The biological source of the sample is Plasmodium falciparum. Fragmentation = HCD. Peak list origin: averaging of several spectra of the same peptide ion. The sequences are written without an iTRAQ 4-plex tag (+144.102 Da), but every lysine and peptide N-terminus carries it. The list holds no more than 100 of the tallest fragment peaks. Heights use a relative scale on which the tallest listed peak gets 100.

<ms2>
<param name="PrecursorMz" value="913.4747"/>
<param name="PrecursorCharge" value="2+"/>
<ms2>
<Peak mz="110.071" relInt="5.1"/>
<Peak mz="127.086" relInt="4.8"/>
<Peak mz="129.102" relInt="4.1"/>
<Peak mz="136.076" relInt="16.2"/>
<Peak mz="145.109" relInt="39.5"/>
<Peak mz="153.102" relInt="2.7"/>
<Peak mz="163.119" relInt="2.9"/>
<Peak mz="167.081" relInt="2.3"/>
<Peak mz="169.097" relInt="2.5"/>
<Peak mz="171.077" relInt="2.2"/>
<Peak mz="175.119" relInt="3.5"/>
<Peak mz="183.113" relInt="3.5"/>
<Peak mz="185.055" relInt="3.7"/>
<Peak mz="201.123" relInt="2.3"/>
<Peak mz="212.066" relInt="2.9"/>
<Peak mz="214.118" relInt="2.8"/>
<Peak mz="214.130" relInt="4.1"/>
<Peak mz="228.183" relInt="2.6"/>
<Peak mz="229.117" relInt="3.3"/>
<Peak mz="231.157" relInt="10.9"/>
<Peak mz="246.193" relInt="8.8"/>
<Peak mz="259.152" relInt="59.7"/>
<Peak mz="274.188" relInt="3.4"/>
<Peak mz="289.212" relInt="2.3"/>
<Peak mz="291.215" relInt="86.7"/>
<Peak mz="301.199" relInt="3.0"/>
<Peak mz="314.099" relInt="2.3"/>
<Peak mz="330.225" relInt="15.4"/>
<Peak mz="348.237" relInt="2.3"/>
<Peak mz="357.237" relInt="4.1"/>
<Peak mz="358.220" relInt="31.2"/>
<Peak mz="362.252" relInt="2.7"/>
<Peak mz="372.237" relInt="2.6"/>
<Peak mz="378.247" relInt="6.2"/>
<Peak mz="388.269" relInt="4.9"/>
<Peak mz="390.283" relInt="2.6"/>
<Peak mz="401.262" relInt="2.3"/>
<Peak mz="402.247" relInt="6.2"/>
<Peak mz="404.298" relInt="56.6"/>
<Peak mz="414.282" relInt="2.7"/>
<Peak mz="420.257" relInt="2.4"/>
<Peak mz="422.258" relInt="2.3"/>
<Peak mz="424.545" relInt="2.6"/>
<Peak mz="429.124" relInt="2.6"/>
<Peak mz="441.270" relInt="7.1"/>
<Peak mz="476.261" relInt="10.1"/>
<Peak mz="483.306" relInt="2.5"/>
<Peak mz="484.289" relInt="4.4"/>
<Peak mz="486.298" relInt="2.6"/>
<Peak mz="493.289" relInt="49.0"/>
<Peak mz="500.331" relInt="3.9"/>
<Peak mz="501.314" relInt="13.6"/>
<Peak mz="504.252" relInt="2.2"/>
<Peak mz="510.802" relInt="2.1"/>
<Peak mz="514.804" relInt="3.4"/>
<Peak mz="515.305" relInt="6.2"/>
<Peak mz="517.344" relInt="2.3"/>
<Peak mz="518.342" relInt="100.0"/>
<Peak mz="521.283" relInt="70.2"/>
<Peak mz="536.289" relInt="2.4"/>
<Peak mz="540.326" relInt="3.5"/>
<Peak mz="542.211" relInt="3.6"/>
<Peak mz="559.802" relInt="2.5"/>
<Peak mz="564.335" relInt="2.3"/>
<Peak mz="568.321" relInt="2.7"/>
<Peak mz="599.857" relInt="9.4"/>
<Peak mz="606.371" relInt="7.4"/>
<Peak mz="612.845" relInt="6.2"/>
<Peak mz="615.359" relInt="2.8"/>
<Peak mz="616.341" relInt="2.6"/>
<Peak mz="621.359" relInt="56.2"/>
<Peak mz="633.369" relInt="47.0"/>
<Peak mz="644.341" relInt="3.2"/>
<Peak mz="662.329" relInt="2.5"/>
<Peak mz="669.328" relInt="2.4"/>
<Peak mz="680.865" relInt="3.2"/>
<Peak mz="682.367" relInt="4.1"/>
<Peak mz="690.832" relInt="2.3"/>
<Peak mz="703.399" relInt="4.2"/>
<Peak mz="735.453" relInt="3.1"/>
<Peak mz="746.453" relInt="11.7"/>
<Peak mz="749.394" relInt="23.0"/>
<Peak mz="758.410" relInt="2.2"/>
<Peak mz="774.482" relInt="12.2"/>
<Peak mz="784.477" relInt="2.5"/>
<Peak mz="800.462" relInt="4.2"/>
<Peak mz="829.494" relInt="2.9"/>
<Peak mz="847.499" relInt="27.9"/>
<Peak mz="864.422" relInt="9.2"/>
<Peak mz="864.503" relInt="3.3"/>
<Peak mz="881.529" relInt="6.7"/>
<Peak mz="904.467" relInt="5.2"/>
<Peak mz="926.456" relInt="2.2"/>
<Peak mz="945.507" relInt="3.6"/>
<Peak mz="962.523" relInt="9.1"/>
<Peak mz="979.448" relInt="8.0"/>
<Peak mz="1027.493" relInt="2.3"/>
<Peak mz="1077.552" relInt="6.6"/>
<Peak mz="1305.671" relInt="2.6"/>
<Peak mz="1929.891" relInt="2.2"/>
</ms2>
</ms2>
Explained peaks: 291.22 -> y1 +K, 404.30 -> y2 +L, 518.34 -> y3 +N, 633.37 -> y4 +D, 746.45 -> y5 +L, 847.50 -> y6 +T, 962.52 -> y7 +D, 1077.55 -> y8 +D, 1305.67 -> y10 +LD, 259.15 -> b1 +N, 358.22 -> b2 +V, 521.28 -> b3 +Y, 749.39 -> b5 +LD, 864.42 -> b6 +D, 979.45 -> b7 +D, 274.19 -> y1-17, 500.33 -> y3-18, 501.31 -> y3-17, 615.36 -> y4-18, 829.49 -> y6-18, 945.51 -> y7-17, 504.25 -> b3-17, 231.16 -> a1, 330.23 -> a2, 493.29 -> a3, 904.47 -> precursor-18^2, 201.12 -> int(LD-28), 229.12 -> int(LD), 136.08 -> imm(Y), 145.11 -> tag ion
Match: NVYLDDDTLDNLK
Certainty: 0.99
Could also be: none
PTMs: only the fixed ones | Elemental formula: C74[13C]6H128N18[15N]2O28 | Cleavages seen: 11 of 12 | Order taken from the database: L4-D5